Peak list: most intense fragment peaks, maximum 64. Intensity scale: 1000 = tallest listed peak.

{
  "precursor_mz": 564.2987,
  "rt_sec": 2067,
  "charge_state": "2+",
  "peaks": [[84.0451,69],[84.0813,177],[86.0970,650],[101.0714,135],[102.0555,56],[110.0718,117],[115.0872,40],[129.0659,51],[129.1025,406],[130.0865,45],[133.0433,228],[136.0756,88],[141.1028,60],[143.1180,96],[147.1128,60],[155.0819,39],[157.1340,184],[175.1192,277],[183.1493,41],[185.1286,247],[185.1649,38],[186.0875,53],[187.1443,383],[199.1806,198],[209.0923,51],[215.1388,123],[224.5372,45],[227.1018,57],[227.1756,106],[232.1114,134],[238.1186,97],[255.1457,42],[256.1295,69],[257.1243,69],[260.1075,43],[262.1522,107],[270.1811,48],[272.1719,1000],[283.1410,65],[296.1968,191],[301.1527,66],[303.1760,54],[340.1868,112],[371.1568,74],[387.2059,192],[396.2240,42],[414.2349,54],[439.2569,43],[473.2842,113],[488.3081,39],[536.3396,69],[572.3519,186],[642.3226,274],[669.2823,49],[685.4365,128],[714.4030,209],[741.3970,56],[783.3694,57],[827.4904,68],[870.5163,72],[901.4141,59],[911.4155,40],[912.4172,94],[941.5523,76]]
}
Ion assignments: immonium L/I 86.0970, immonium C(cam) 133.0433, y1 175.1192, a2 199.1806, b2 227.1756, int. PAS-H2O 238.1186, y2-NH3 255.1457, int. PAS 256.1295, y2 272.1719, int. PASD 371.1568, b3 387.2059, y6 642.3226, b7 741.3970, y8 901.4141
What it could be:
#1 LLC(cam)VPASDPR, probability 99%
Monoisotopic mass: 1126.5805 Da
Precursor mass error: +2.1 ppm
Intensity explained: 40%
Backbone bonds with an ion: 6 of 9
Protein match: Inorganic pyrophosphatase (ppa, A0ABY6IHV6)
Location: 92-101
Taxon: Streptomyces peucetius
Precursor neutral mass: 1126.583 Da
Likely also present: LAAGQIVAVQR (2+, m/z 563.34): b2 185.1286, y2 303.1760, y4 473.2842, y5 572.3519, y6 685.4365, y8 870.5163, y9 941.5523

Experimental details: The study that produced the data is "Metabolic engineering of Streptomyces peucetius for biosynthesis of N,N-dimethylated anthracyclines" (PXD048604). The sample under study is from Streptomyces peucetius subsp. caesius. enzyme=trypsin. Instrument: Q Exactive HF (fragmentation by HCD).